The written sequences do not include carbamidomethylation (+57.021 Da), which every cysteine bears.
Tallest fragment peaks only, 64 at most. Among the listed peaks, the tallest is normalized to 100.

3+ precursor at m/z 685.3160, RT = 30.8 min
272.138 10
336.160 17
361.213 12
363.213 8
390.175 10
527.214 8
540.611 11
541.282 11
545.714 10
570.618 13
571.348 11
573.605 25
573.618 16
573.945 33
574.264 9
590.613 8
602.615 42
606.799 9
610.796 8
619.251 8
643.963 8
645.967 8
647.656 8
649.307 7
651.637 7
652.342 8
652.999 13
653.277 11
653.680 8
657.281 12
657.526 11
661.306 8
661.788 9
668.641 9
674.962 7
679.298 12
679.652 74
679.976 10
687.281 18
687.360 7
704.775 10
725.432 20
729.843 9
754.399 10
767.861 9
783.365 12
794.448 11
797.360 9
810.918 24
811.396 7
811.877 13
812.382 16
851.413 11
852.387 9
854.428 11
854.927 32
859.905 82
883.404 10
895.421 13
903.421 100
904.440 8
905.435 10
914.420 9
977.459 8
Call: TFSPGSEQAEKS(+79.97)PGPIVSR - 90%
Molecular formula: C85H137N24O33P | Mass error: -12.4 ppm | Cleavages seen: 8 of 18 | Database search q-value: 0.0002 | Observed mass: 2052.926 Da
Peak labels:
903.421	y17++
859.905	y16++
679.652	p-NH3+++
602.615	y17+++
573.945	y16+++ isotope
573.605	y16+++
810.918	y16-H3PO4++
725.432	y7+
336.160	b3+
361.213	y3+
851.413	y16-NH3++
854.428	y17-H3PO4++
571.348	y5+
794.448	y8-H3PO4+
363.213	y7++
610.796	y11++
651.637	y18+++
811.396	y15++

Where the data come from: The sample material stems from Homo sapiens. Proteins were cut into peptides with trypsin. Spectrometer: autoflex.